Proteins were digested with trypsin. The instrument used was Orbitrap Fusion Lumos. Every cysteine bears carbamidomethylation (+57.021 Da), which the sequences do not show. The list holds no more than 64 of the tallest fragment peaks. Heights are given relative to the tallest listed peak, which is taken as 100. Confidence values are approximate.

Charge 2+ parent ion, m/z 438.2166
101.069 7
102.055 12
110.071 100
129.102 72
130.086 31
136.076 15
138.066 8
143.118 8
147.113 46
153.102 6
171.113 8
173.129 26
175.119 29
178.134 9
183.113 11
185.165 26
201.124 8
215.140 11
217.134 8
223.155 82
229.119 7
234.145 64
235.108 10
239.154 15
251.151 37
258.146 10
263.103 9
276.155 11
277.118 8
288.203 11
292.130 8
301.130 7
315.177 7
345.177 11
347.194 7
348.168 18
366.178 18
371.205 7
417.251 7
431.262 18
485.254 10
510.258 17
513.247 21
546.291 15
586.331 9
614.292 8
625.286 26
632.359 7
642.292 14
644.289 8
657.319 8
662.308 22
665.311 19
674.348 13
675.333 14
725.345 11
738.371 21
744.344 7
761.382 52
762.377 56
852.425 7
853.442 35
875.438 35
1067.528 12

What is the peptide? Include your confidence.
HIDFESK
Certainty: 99%

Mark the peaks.
imm(E) 102.055, imm(H) 110.071, y1-18 129.102, y1-17 130.086, y1 147.113, internal-ID-28 201.124, a2 223.155, internal-ID 229.119, y2 234.145, internal-DF-28 235.108, b2 251.151, internal-DF 263.103, internal-FE 277.118, y3-18 345.177, b3-18 348.168, b3 366.178, a4 485.254, y4 510.258, b4 513.247, a5 614.292, y5 625.286, b5 642.292, y6 738.371

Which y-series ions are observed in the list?
y1, y2, y4, y5 and y6.

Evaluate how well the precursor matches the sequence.
The deviation from the calculated m/z of 438.2165 is +0.2 ppm.

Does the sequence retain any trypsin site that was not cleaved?
Zero.